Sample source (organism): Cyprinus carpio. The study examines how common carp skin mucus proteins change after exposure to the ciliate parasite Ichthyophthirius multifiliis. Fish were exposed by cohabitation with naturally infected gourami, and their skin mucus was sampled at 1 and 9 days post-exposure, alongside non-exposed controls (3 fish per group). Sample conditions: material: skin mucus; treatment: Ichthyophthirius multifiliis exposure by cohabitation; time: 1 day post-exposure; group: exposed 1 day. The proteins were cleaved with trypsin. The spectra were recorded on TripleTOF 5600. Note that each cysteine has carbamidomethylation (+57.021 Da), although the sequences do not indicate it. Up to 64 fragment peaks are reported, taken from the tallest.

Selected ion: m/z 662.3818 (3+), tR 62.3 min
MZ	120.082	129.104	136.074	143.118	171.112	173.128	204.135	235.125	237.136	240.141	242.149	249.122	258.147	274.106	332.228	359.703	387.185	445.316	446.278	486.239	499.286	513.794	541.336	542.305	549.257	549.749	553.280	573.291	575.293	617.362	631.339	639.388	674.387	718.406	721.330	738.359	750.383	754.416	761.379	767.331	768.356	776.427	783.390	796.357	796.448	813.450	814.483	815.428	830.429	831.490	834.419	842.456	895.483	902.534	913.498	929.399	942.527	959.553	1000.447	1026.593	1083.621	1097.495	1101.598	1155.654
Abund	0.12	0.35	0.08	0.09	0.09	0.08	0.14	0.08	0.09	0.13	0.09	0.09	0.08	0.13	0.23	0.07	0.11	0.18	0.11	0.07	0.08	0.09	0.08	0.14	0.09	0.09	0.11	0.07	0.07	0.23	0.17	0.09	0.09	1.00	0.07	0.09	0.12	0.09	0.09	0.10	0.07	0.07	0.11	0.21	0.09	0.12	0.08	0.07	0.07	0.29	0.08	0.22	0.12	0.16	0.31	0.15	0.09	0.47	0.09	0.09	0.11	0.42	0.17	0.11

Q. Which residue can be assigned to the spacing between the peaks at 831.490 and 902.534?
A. The separation is 71.044, consistent with alanine (A) at residue mass 71.037.

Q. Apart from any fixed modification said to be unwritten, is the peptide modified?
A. No, there is none to report.

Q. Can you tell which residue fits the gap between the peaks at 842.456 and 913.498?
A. The interval measures 71.042 and matches alanine (A), residue mass 71.037.

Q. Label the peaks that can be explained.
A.
- y2 +GK, 204.135
- y3 +K, 332.228
- y4 +L, 445.316
- y6 +GD, 617.362
- y7 +T, 718.406
- y7^2, 359.703
- y8 +L, 831.490
- y9 +A, 902.534
- y10 +G, 959.553
- b2 +AV, 171.112
- b5 +EKL, 541.336
- b8 +SVD, 842.456
- b9 +A, 913.498
- b10 +L, 1026.593
- b10^2, 513.794
- b11 +G, 1083.621
- b11^2, 542.305
- y1-H2O, 129.104
- y8-NH3, 814.483
- y10-NH3, 942.527
- b9-H2O, 895.483
- a2, 143.118
- internal ALG, 242.149
- internal EK, 258.147
- internal TGD, 274.106
- internal LTGD, 387.185

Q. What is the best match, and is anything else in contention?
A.
- AVEKLSVDALGALTGDLKGK | 99%

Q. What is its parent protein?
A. creatine kinase (A0A8C2ABE2), residues 175 to 194; number of other genes with the same peptide: 4.

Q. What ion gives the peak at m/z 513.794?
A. m/z 513.794 is due to b10^2, that is, the first 10 residues (AVEKLSVDAL), charge 2+.